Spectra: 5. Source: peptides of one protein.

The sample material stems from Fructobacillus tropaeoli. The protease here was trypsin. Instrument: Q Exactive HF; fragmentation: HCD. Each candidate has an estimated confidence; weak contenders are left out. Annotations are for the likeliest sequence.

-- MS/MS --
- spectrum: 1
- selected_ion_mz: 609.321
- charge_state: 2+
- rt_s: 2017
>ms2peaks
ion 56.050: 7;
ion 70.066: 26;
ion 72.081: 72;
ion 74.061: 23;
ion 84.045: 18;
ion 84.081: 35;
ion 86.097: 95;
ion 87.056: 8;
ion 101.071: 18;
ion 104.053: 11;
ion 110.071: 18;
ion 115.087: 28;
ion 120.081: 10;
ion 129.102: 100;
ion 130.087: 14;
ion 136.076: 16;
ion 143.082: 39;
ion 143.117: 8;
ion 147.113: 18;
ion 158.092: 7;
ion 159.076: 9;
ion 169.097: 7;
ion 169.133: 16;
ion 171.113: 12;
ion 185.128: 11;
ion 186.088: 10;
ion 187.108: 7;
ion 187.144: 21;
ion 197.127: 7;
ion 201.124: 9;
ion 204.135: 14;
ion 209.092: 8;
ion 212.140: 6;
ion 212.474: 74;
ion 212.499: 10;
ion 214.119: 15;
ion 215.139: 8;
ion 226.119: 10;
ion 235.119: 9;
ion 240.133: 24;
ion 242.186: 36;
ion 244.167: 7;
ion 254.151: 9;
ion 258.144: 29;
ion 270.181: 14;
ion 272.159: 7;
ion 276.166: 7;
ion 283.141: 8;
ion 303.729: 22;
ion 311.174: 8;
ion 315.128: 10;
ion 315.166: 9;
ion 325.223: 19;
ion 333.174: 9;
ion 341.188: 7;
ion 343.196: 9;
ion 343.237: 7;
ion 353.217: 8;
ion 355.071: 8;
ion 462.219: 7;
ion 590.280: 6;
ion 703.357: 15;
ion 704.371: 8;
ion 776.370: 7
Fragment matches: y1 +K = 147.113, y2 +G = 204.135, y3 +E = 333.174, y4 +E = 462.219, y8 = 776.370, b3 +VGT = 258.144, y1-NH3 = 130.087, y2-NH3 = 187.108, y3-H2O = 315.166, b3-H2O = 240.133, b4-H2O = 353.217, a2 = 129.102, internal-GTI-H2O = 254.151, internal-GTI = 272.159, internal-GTIA = 343.196, imm. V = 72.081, imm. T = 74.061, imm. E-H2O = 84.045, imm. K-NH3 = 84.081, imm. L/I = 86.097
Possible peptides:
  VGTIAGASVEEGK (99%)

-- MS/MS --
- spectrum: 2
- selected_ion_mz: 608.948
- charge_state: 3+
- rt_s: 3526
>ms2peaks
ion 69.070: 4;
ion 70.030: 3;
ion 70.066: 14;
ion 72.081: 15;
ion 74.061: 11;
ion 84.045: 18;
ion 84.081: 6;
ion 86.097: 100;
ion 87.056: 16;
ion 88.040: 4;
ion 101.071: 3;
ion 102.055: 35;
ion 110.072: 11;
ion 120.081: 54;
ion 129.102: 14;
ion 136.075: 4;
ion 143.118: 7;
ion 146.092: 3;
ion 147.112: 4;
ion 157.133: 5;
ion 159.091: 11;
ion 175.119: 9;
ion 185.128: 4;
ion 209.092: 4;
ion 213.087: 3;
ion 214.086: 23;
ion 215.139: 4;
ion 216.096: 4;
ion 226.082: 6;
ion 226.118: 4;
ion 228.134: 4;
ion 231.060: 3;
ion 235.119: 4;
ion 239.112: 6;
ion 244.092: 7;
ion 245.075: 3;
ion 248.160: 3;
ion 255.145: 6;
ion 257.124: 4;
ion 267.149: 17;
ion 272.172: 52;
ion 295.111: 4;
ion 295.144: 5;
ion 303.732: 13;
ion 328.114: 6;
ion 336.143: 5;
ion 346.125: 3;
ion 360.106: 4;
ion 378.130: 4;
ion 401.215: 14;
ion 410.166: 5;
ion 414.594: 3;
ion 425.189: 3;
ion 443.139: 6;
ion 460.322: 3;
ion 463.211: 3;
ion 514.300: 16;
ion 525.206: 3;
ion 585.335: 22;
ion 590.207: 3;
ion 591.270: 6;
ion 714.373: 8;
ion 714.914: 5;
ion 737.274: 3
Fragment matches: y1 +R = 175.119, y2 +P = 272.172, y3 +E = 401.215, y4 +L = 514.300, y5 +A = 585.335, y6 +E = 714.373, b2 +FF = 295.144, b3 +D = 410.166, b4 +D = 525.206, y2-NH3 = 255.145, b6-H2O = 737.274, a2 = 267.149, internal-AL-CO = 157.133, internal-AL = 185.128, internal-TI = 215.139, internal-NE-CO = 216.096, internal-NE-H2O = 226.082, internal-IN = 228.134, internal-DD = 231.060, internal-NE = 244.092, internal-DE = 245.075, internal-DET-H2O = 328.114, internal-DET = 346.125, internal-DDE = 360.106, internal-FDD = 378.130, imm. P = 70.066, imm. T = 74.061, imm. E-H2O = 84.045, imm. L/I = 86.097, imm. N = 87.056, imm. D = 88.040, imm. E = 102.055, imm. F = 120.081
Possible peptides:
  FFDDETINEEALEPR (99%)

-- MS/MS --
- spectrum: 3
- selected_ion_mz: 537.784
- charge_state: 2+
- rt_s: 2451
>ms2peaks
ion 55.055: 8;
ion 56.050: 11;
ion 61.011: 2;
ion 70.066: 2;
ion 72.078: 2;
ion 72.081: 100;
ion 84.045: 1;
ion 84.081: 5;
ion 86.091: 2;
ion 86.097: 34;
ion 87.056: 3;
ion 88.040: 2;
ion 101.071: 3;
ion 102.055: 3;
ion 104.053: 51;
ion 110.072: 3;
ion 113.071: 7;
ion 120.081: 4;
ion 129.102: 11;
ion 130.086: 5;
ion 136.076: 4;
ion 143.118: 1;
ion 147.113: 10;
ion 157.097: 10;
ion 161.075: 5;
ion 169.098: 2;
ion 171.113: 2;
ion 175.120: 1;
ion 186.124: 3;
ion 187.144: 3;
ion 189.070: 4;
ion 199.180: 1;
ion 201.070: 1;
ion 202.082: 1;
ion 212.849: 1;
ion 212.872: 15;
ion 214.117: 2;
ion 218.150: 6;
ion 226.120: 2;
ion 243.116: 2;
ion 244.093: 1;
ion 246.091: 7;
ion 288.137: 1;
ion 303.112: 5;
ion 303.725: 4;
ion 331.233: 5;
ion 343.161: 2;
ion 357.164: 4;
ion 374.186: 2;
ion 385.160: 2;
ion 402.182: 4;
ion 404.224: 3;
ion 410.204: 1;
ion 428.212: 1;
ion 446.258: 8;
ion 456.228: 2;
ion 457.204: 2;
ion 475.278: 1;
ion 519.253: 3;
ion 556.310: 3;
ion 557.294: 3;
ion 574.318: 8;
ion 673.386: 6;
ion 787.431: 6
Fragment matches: y1 +K = 147.113, y2 +A = 218.150, y3 +L = 331.233, y4 +D = 446.258, y5 +Q = 574.318, y6 +V = 673.386, y7 +N = 787.431, b2 +VG = 157.097, b3 +M = 288.137, b4 +N = 402.182, y1-NH3 = 130.086, y5-H2O = 556.310, y5-NH3 = 557.294, a2 = 129.102, a4 = 374.186, internal-GM-CO = 161.075, internal-NV-CO = 186.124, internal-GM = 189.070, internal-NV = 214.117, internal-QD = 244.093, internal-MN = 246.091, internal-GMN = 303.112, internal-VQD = 343.161, internal-QDLA = 428.212, internal-NVQD = 457.204, imm. V = 72.081, imm. Q-NH3 = 84.045, imm. K-NH3 = 84.081, imm. L/I = 86.097, imm. N = 87.056, imm. D = 88.040, imm. Q = 101.071, imm. M = 104.053
Possible peptides:
  VGMNVQDLAK (99%)

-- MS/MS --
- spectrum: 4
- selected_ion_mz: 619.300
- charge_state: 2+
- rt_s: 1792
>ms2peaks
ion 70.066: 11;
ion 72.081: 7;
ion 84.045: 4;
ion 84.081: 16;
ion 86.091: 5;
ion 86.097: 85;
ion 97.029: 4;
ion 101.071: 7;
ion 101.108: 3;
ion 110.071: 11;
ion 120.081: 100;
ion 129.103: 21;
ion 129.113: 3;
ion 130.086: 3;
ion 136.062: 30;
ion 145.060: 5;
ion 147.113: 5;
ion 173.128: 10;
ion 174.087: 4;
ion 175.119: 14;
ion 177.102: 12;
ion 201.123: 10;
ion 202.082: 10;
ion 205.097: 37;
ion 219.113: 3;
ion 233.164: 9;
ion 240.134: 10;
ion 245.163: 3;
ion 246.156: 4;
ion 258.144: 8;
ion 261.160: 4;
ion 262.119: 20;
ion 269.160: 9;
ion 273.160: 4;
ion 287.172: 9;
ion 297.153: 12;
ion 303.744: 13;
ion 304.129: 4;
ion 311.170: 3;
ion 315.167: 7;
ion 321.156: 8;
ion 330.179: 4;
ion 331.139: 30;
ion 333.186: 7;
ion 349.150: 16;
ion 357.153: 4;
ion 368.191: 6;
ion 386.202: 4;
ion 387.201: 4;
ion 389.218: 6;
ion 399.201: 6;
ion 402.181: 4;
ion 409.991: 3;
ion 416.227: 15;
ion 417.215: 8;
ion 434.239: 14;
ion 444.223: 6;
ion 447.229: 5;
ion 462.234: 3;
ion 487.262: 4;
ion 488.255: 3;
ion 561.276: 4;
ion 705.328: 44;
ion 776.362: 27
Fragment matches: y1 +R = 175.119, y2 +A = 246.156, y3 +S = 333.186, y4 +N = 447.229, y5 +N = 561.276, y7 +SG = 705.328, y8 +A = 776.362, b2 +FG = 205.097, b3 +G = 262.119, b4 +S = 349.150, b5 +L = 462.234, b4-H2O = 331.139, b5-H2O = 444.223, a2 = 177.102, a4 = 321.156, a5 = 434.239, internal-GS = 145.060, internal-SL-CO = 173.128, internal-NS-CO = 174.087, internal-SL = 201.123, internal-NS = 202.082, internal-GSL-H2O = 240.134, internal-GSL = 258.144, internal-GGSL = 315.167, imm. L/I = 86.097, imm. F = 120.081, imm. R = 129.113
Possible peptides:
  FGGSLASGNNSAR (99%)

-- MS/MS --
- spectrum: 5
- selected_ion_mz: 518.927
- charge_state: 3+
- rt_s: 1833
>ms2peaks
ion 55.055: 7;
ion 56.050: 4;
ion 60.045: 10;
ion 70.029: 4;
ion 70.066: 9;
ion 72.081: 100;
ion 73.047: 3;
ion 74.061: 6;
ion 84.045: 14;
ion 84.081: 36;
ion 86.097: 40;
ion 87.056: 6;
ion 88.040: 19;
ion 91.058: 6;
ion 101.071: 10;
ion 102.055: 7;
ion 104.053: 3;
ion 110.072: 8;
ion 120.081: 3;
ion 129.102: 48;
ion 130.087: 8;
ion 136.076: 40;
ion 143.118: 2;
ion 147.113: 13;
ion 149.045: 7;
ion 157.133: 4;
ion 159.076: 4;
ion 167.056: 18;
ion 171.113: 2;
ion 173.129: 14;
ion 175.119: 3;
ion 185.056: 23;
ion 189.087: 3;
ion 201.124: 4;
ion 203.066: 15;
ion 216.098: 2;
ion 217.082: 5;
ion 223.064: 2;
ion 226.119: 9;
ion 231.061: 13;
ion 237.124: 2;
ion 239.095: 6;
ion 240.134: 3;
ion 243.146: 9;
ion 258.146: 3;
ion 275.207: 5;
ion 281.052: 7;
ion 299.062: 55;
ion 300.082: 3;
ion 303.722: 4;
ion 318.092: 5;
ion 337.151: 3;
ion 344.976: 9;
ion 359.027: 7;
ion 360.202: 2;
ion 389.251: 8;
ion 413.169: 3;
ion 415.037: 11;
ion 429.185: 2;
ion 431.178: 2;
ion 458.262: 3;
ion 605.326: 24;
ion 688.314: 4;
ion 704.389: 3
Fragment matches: y1 +K = 147.113, y1 2+ = 74.061, y2 +K = 275.207, y3 +N = 389.251, y5 +SE = 605.326, y6 +V = 704.389, b2 +DD = 231.061, b3 +S = 318.092, b4 +L = 431.178, b6 +KE = 688.314, y1-H2O = 129.102, y1-NH3 = 130.087, b3-H2O = 300.082, b4-H2O = 413.169, a1 = 88.040, a2 = 203.066, internal-SL-CO = 173.129, internal-SE-CO = 189.087, internal-SL = 201.124, internal-SE = 217.082, internal-KE-H2O = 240.134, internal-NK = 243.146, internal-KE = 258.146, internal-SLKE = 458.262, imm. S = 60.045, imm. V = 72.081, imm. E-H2O = 84.045, imm. K-NH3 = 84.081, imm. L/I = 86.097, imm. N = 87.056, imm. E = 102.055, imm. Y = 136.076
Possible peptides:
  DDSLKEYVSENKK (99%)

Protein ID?
Translation initiation factor IF-2 (infB, A0ABM9MM95).

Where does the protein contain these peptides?
DDSLKEYVSENKK (117-129), FGGSLASGNNSAR (175-187), VGMNVQDLAK (244-253), FFDDETINEEALEPR (309-323), VGTIAGASVEEGK (742-754).

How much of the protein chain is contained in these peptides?
64 of 821 residues, which is 8%.